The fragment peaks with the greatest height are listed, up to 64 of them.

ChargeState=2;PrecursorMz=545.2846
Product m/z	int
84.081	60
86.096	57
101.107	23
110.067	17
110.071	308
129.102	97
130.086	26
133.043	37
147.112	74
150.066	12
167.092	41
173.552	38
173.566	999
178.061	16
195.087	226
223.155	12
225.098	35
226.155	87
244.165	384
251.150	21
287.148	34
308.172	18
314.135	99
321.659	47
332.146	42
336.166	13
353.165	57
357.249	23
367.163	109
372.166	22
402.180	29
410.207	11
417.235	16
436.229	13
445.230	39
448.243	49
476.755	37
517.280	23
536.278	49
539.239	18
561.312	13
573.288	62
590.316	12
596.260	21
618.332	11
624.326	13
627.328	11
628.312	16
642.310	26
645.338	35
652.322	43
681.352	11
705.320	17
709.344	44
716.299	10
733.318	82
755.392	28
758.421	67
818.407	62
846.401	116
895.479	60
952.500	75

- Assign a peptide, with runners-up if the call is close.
  HGHLQC[Carbamidomethyl]LPK (prob. 99%)

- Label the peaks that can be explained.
  K-NH3 immonium = 84.08, L/I immonium = 86.10, K immonium = 101.11, H immonium = 110.07, y1-H2O = 129.10, y1-NH3 = 130.09, C(cam) immonium = 133.04, y1 = 147.11, a2 = 167.09, b2 = 195.09, internal-HL-CO = 223.16, y2-H2O = 226.16, y2 = 244.17, internal-HL = 251.15, b5²⁺ = 287.15, internal-GHL = 308.17, b3-H2O = 314.14, b3 = 332.15, y3 = 357.25, b6²⁺ = 367.16, internal-LQC[Carbamidomethyl] = 402.18, a4 = 417.24, internal-GHLQ = 436.23, b4 = 445.23, y7²⁺ = 448.24, y8²⁺ = 476.76, y4 = 517.28, precursor-H2O²⁺ = 536.28, internal-HLQC[Carbamidomethyl] = 539.24, b5 = 573.29, y5-NH3 = 628.31, y5 = 645.34, a6 = 705.32, b6 = 733.32, y6 = 758.42, a7 = 818.41, b7 = 846.40, y7 = 895.48, y8 = 952.50